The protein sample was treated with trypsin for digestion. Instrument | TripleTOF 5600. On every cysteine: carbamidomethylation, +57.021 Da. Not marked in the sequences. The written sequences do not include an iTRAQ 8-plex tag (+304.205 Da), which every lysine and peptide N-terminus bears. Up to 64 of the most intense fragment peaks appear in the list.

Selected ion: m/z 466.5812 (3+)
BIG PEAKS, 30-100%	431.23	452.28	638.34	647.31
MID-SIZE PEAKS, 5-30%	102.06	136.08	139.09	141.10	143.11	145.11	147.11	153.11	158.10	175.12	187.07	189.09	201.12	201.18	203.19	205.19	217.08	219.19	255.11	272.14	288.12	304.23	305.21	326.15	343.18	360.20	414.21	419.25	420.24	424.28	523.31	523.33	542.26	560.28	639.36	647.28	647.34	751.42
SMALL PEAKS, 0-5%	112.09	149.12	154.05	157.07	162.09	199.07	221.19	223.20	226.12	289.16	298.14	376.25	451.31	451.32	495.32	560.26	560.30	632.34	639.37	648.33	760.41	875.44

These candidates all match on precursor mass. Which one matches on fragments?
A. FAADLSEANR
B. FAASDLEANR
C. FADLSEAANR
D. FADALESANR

It is C, FADLSEAANR. b and y ions matched in the spectrum: 5 for A, 5 for B, 10 for C and 6 for D.

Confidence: 99%
Annotated peaks:
- y1, 175.12
- y2, 289.16
- y3, 360.20
- y4, 431.23
- y5, 560.28
- y6, 647.31
- b1, 452.28
- b2, 523.31
- b3, 638.34
- b4, 751.42
- y1-NH3, 158.10
- y2-NH3, 272.14
- y3-NH3, 343.18
- y4-NH3, 414.21
- y5-H2O, 542.26
- a1, 424.28
- a2, 495.32
- int. SE-CO, 189.09
- int. SE-H2O, 199.07
- int. LS, 201.12
- int. SE, 217.08
- int. SEA, 288.12
- E immonium, 102.06
- R-NH3 immonium, 112.09
- whole tag, 305.21